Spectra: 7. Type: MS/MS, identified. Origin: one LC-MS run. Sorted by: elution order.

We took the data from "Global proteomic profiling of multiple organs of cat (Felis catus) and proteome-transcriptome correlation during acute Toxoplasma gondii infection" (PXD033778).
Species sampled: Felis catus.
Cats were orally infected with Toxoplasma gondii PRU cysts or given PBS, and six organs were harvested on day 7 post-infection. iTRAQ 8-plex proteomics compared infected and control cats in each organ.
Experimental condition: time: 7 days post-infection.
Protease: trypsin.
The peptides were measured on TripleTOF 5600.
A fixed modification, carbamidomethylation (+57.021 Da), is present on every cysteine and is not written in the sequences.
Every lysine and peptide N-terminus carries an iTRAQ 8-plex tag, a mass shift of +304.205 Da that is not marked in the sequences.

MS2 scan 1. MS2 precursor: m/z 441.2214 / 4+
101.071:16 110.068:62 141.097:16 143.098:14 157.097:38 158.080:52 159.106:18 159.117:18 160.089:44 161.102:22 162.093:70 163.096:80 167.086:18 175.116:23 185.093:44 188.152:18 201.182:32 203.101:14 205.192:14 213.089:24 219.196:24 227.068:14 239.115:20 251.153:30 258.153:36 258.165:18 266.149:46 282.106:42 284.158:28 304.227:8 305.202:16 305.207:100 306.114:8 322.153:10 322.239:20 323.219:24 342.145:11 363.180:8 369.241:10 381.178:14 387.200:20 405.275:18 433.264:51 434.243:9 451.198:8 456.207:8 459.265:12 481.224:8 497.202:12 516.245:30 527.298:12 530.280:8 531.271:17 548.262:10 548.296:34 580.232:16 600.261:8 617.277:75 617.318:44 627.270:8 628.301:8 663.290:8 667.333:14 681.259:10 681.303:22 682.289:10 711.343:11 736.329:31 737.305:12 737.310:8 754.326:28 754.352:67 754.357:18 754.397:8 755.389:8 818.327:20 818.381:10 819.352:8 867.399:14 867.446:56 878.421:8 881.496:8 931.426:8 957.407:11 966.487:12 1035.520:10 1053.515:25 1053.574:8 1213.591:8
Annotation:
b1: 433.26
y4-NH3++: 282.11
y2-CH4SO: 258.15
b2: 548.30
y1: 175.12
y3-CH4SO: 387.20
a1: 405.28
b2-NH3: 531.27
y4: 580.23
Imm-Q: 101.07
y2: 322.15
y5-H2O: 663.29
y7: 931.43
b2-H2O: 530.28
y3: 451.20
Call: QDPSVLHTEEM[Oxidation]R (0.90)
Modified residues: oxidation on M11
Precursor error: -6.0 ppm
Observed mass: 1760.856 Da

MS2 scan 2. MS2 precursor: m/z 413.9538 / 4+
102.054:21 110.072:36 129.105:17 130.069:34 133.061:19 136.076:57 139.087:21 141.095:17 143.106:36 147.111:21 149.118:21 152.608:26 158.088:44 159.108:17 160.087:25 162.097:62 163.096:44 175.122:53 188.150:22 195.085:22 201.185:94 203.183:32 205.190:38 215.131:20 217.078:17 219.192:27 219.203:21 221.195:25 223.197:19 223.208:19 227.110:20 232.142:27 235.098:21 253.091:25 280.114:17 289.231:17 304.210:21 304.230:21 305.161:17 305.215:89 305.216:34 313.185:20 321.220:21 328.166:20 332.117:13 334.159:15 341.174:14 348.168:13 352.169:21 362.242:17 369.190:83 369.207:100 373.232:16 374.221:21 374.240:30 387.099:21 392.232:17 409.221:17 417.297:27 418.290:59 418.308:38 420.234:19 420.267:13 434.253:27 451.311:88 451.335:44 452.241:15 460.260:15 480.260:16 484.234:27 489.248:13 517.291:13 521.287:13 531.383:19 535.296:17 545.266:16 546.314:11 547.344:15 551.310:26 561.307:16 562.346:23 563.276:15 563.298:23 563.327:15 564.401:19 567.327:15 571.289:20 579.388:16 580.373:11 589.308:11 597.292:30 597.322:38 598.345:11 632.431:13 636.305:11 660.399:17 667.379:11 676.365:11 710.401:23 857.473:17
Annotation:
y3: 369.21
y1: 175.12
y5: 597.32
Imm-H: 110.07
cleaved tag: 305.22
y2: 232.14
y4: 484.23
y6: 710.40
y3-NH3: 352.17
y7-H2O++: 420.23
y7: 857.47
b2: 521.29
b3: 636.31
Call: SEDCFILDHGR (0.90)
Modified residues: only the fixed ones
Precursor error: -4.2 ppm
Species: Felis catus
Observed mass: 1651.786 Da

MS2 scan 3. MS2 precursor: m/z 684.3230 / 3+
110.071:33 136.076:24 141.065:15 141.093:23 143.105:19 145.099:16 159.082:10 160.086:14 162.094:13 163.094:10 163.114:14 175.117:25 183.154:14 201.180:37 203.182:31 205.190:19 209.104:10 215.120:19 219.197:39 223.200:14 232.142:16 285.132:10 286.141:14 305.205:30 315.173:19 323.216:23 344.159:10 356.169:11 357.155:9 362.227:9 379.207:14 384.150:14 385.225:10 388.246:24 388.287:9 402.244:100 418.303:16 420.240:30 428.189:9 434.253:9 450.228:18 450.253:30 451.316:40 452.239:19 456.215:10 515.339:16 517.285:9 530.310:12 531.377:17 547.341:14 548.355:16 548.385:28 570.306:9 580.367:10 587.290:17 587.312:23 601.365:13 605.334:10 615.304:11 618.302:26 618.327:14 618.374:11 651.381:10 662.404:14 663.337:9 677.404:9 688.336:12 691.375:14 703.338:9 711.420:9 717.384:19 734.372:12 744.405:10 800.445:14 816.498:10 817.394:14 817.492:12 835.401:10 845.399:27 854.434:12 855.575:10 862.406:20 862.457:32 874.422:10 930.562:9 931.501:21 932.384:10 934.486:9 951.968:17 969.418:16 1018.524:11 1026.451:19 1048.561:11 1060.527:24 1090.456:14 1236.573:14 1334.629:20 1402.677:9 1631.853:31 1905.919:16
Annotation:
Imm-H: 110.07
y4: 450.25
y7-NH3: 845.40
y1: 175.12
Imm-Y: 136.08
y5: 587.31
b1: 452.24
y2: 232.14
y3: 379.21
b7: 1090.46
y6: 734.37
b2: 615.30
y9: 1018.52
Call: M[Oxidation]YSTDDGVQFHAFGR (0.99)
Modified residues: oxidation on M1
Precursor error: -2.4 ppm
Species: Felis catus
Observed mass: 2049.947 Da

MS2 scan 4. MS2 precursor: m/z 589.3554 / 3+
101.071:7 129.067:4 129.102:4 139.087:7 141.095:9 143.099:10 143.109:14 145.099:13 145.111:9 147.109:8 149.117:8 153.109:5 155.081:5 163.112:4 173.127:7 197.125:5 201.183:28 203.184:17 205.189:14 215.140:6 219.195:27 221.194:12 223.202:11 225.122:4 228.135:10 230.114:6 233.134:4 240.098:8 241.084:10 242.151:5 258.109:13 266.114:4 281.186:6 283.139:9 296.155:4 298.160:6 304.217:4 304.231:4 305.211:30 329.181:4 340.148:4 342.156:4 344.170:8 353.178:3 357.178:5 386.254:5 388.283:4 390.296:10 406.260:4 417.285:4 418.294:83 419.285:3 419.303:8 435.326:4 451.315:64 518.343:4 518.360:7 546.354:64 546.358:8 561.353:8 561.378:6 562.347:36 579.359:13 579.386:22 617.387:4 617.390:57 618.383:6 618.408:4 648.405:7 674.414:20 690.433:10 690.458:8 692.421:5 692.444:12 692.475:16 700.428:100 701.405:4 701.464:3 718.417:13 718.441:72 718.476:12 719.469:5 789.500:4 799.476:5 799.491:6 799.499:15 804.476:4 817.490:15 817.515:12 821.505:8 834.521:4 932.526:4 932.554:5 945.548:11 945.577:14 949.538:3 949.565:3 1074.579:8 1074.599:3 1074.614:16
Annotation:
b4-H2O: 700.43
b1: 418.29
b4: 718.44
b2: 546.35
y1: 451.32
b3: 617.39
y2-NH3: 562.35
cleaved tag: 305.21
y2: 579.39
b7: 1074.61
b5-H2O: 799.50
b6: 945.58
QE internal: 258.11
b5: 817.52
VQ internal: 228.14
a1: 390.30
y4: 821.51
QE-H2O internal: 240.10
Imm-Q: 101.07
a2: 518.36
QE-CO internal: 230.11
LQ internal: 242.15
VQE internal: 357.18
y5-NH3: 932.53
b4-NH3: 701.41
y4-NH3: 804.48
TVQ internal: 329.18
y5: 949.57
Call: LQATVQELQK (0.99)
Modified residues: only the fixed ones
Precursor error: -6.5 ppm
Species: Felis catus
Observed mass: 1765.044 Da

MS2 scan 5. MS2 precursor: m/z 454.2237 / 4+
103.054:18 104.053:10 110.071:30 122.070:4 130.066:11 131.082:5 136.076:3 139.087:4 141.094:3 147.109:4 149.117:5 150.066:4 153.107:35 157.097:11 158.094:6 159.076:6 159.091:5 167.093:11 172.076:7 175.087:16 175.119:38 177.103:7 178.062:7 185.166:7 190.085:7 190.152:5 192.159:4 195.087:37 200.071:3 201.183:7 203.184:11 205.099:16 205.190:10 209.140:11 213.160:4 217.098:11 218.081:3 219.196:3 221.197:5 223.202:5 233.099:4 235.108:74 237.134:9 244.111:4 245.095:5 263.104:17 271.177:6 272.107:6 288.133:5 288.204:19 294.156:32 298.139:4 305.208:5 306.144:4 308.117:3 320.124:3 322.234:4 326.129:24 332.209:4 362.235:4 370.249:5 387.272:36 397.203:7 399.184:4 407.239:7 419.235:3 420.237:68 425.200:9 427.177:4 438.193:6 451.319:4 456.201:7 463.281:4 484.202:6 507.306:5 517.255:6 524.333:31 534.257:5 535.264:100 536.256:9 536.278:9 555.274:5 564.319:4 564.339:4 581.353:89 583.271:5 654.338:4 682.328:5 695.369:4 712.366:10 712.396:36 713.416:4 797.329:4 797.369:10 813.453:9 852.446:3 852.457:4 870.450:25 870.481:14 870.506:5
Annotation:
b2: 535.26
y5: 581.35
DF-CO internal: 235.11
b1: 420.24
y1: 175.12
GH internal: 195.09
y3: 387.27
y6: 712.40
GHV internal: 294.16
y4: 524.33
Imm-H: 110.07
y8: 870.45
MGH internal: 326.13
y2: 288.20
DF internal: 263.10
FG internal: 205.10
GH-CO internal: 167.09
HV-CO internal: 209.14
Imm-M: 104.05
b4: 797.37
HV internal: 237.13
MGHV internal: 425.20
y7: 813.45
FG-CO internal: 177.10
VI-CO internal: 185.17
GHVI internal: 407.24
b2-H2O: 517.26
y1-NH3: 158.09
y2-NH3: 271.18
GT internal: 159.08
y4-NH3: 507.31
b3: 682.33
FGT-H2O internal: 288.13
GT-CO internal: 131.08
y3-NH3: 370.25
a3: 654.34
TMGH internal: 427.18
VI internal: 213.16
y5-NH3: 564.32
y6-NH3: 695.37
FGT internal: 306.14
y8-H2O: 852.45
DFG internal: 320.12
Call: DDFDFGTMGHVIR (0.99)
Modified residues: only the fixed ones
Precursor error: -6.3 ppm
Species: Felis catus
Observed mass: 1812.866 Da

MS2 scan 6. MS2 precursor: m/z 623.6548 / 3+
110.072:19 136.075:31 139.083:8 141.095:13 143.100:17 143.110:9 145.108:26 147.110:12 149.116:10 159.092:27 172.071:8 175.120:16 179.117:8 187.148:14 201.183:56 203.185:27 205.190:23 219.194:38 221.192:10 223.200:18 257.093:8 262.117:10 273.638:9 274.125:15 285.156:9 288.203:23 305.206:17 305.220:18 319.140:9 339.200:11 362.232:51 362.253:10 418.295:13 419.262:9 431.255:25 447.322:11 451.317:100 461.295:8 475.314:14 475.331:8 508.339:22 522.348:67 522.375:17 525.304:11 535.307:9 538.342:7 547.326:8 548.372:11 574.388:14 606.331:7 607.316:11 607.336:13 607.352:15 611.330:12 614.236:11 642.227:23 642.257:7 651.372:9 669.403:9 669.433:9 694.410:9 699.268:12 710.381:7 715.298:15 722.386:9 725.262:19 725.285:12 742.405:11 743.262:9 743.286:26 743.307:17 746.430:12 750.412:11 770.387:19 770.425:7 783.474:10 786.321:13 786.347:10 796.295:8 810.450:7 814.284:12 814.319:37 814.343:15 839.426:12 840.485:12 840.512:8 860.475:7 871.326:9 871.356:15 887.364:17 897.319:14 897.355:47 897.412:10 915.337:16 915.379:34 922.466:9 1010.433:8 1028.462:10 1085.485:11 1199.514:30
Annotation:
Imm-Y: 136.08
y2: 288.20
Imm-H: 110.07
b4: 770.39
y1: 175.12
b3: 607.34
y5: 611.33
y7: 839.43
a4: 742.41
y6: 710.38
Call: SSQYLM[Oxidation]EVAHDLR (0.90)
Modified residues: oxidation on M6
Precursor error: +1.1 ppm
Species: Felis catus
Observed mass: 1867.943 Da

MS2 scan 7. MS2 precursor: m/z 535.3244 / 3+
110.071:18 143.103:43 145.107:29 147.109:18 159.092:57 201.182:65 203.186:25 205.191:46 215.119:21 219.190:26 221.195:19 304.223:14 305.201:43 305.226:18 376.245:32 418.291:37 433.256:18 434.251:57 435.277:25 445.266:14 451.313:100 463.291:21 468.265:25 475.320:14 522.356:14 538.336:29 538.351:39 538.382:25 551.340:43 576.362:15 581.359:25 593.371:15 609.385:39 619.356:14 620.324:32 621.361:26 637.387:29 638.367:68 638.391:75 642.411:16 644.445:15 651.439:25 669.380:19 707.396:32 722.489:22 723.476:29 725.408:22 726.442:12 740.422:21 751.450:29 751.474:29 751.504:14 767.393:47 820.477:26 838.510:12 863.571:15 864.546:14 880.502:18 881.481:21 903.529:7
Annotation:
y1: 451.31
b3: 638.39
y2: 538.35
b4: 751.47
b2: 581.36
y4: 740.42
y3: 669.38
b5: 864.55
Call: YLGLLAMSK (0.98)
Modified residues: only the fixed ones
Precursor error: -7.2 ppm
Species: Felis catus
Observed mass: 1602.951 Da